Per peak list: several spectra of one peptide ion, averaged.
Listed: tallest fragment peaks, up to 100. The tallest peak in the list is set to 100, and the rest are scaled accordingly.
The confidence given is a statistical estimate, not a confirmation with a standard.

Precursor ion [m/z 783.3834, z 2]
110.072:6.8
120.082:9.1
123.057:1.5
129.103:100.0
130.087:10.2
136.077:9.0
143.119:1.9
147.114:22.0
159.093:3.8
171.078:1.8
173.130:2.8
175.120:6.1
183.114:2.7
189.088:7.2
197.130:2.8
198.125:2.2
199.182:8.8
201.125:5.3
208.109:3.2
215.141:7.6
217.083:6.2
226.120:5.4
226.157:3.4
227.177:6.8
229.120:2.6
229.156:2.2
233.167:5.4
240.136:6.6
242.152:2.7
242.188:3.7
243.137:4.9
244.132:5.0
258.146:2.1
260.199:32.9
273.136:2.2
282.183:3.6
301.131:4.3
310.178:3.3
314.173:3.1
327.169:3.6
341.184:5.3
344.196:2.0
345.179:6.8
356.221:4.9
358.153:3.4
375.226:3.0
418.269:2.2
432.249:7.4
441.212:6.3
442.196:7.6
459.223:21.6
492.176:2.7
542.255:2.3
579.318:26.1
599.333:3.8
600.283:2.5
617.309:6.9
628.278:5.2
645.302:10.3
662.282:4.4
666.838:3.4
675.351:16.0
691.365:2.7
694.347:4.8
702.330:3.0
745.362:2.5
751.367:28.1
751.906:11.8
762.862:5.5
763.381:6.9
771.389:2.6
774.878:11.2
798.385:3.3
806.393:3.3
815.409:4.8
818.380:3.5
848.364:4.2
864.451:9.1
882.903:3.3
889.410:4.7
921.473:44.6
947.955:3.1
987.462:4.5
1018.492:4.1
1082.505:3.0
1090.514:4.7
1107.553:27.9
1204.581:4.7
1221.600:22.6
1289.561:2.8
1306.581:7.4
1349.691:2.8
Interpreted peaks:
- 147.114: y1+ +K
- 260.199: y2+ +L
- 375.226: y3+ +D
- 432.249: y4+ +G
- 579.318: y5+ +F
- 694.347: y6+ +D
- 751.367: y7+ +G
- 864.451: y8+ +I
- 921.473: y9+ +G
- 1107.553: y10+ +W
- 1221.600: y11+ +N
- 1349.691: y12+ +K
- 675.351: y12++
- 217.083: b2+ +SE
- 345.179: b3+ +K
- 459.223: b4+ +N
- 645.302: b5+ +W
- 702.330: b6+ +G
- 815.409: b7+ +I
- 987.462: b9+ +GD
- 1306.581: b12+ +FGD
- 129.103: y1-H2O+
- 130.087: y1-NH3+
- 242.188: y2-H2O+
- 1204.581: y11-NH3+
- 666.838: y12-NH3++
- 327.169: b3-H2O+
- 441.212: b4-H2O+
- 442.196: b4-NH3+
- 628.278: b5-NH3+
- 798.385: b7-NH3+
- 1289.561: b12-NH3+
- 189.088: a2+
- 617.309: a5+
- 774.878: precursor-NH3++
- 201.125: internal DL-CO
- 229.120: internal DL
- 240.136: internal EK-H2O
- 258.146: internal EK
- 273.136: internal NW-CO
- 301.131: internal NW
- 358.153: internal NWG
- 120.082: immonium F
- 159.093: immonium W
Call: SEKNWGIGDFGDLK [0.99]
Protein's organism: Escherichia coli

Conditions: organism=Escherichia coli. Fragmentation type: HCD.